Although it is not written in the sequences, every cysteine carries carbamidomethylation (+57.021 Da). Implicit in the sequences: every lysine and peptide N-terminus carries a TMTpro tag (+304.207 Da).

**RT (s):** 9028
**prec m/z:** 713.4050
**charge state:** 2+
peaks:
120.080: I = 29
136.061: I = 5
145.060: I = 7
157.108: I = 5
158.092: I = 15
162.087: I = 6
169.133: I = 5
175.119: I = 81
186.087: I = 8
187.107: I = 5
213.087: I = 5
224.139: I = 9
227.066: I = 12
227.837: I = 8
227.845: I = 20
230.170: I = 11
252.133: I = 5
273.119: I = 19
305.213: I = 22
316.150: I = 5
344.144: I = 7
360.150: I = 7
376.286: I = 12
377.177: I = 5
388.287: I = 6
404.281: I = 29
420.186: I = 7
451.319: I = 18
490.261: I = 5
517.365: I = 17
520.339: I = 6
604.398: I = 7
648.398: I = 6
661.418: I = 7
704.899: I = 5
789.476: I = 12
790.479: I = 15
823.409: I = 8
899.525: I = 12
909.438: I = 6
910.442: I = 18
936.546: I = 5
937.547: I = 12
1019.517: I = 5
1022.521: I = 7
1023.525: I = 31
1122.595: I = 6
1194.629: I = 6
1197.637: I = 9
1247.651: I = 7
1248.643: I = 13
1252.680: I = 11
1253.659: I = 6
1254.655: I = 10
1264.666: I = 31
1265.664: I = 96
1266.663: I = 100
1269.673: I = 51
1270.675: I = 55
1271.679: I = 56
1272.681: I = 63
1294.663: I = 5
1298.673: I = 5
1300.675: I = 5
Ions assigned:
ion	m/z
y1+ +R	175.119
y3+ +SD	377.177
y4+ +L	490.261
y8+	909.438
y9+ +I	1022.521
b1+ +V	404.281
b2+ +I	517.365
b3+ +S	604.398
b4+ +G	661.418
b5+ +Q	789.476
b6+ +F	936.546
y1-H2O+	157.108
y1-NH3+	158.092
y2-NH3+	273.119
y3-NH3+	360.150
a1+	376.286
int LSD	316.150
int SGQF	420.186
immonium F	120.080
cleaved tag	305.213
Leading candidate: VISGQFLSDR 99%
Modifications: only the fixed ones; Formula: C57[13C]7H105N15[15N]2O19; Calculated monoisotopic mass: 1424.7948 Da; Share of listed intensity explained: 28%; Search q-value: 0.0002; Species: Homo sapiens

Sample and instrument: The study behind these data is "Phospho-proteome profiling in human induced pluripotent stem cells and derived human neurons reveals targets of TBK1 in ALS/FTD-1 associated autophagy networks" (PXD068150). Sample source (organism): Homo sapiens. Sample details: method: TMTpro 18-plex, Orbitrap HCD MS2. The proteins underwent trypsin digestion. Fragmentation used: HCD.